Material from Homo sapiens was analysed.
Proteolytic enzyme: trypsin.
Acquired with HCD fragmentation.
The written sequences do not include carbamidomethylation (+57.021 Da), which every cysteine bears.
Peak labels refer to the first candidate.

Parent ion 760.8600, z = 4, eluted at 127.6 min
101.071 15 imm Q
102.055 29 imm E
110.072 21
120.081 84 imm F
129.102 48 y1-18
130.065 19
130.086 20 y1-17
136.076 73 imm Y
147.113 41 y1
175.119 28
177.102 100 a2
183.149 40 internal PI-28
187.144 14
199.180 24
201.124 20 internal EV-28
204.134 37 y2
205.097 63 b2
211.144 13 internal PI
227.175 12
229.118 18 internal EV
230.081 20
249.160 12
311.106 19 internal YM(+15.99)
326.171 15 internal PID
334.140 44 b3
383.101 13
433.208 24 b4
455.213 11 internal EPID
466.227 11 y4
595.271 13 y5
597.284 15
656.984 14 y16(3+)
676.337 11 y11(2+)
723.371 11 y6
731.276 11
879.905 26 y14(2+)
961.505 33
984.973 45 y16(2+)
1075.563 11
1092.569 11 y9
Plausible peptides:
* GFEVIYM(+15.99)SEPIDEYCVQQLKEFDGK [uncertain, 45%]
* GFEVVYM(+15.99)TEPIDEYCVQQLKEFDGK [uncertain, 45%]
Another sequence also explains some of the peaks.